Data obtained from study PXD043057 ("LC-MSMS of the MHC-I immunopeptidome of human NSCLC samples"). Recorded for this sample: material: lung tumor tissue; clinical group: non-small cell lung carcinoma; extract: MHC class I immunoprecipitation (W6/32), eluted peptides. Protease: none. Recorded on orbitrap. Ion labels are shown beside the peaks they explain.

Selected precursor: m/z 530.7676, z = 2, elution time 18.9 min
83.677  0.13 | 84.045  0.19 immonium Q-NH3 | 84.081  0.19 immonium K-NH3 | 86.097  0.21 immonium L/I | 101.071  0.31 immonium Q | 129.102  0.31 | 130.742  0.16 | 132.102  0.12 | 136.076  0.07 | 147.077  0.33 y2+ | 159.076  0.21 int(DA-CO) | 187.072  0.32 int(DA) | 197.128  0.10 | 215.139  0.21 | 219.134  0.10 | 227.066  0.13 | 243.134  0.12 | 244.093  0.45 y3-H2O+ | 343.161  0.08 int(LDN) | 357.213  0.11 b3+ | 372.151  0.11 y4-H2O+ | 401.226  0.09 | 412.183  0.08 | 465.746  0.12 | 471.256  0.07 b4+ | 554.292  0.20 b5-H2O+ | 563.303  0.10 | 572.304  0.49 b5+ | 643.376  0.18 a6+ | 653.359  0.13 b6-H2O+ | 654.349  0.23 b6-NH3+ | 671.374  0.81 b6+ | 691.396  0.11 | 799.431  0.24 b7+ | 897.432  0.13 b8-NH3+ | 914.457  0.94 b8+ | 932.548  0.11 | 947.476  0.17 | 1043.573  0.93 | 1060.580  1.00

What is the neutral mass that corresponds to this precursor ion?
Mass (neutral) 1059.521 Da, computed as (m/z − 1.00728) × 2.

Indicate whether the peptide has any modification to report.
Modifications to report: none.

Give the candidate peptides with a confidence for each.
KLDNTVQDAG, 99%

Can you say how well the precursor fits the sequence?
Theoretical m/z 530.7671; mass error +0.9 ppm.

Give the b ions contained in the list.
b3, b4, b5, b6, b7 and b8.

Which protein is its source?
Ubiquitin carboxyl-terminal hydrolase 4 (USP4, Q13107), residues 197 to 206.

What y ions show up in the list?
y2.